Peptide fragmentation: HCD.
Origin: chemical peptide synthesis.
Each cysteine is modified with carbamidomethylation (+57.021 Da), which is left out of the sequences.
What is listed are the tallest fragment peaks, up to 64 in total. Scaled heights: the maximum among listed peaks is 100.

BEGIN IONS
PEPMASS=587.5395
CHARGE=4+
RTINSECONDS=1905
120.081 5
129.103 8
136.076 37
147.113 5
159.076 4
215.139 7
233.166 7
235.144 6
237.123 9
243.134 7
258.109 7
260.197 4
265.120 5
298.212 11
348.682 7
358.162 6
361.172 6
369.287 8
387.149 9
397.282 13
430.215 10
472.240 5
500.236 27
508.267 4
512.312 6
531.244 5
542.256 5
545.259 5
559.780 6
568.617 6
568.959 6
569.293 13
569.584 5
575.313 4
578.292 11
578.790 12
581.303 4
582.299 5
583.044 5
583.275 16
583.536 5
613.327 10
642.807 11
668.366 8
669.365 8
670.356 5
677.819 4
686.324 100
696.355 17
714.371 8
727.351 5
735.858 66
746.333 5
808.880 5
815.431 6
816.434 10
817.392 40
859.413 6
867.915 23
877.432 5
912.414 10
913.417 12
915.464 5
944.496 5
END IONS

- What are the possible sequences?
  IEDAAITYVSENEEIKHEEK - secure

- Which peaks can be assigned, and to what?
  - y11(2+), 686.324
- y12(2+), 735.858
- y13(2+), 817.392
- immonium Y, 136.076
- b5, 500.236
- y14(2+), 867.915
- b7-H2O, 696.355
- precursor-NH3(4+), 583.275
- y9(2+) M+1, 578.790
- y10(2+), 642.807
- y9(2+), 578.292
- b6, 613.327
- internal TY-CO, 237.123
- internal EDAA, 387.149
- b7, 714.371
- y1-H2O, 129.103
- internal DAA, 258.109
- b2, 243.134
- a2, 215.139
- b8-H2O, 859.413
- b3, 358.162
- precursor-H2O(4+), 583.044
- y4, 542.256
- a5, 472.240
- y13(3+), 545.259
- b8, 877.432
- y12-NH3(2+), 727.351
- internal TY, 265.120
- y13-NH3(2+), 808.880
- y5, 670.356
- y1, 147.113
- y11-NH3(2+), 677.819

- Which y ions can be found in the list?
  y1, y4, y5, y9, y10, y11, y12, y13 and y14.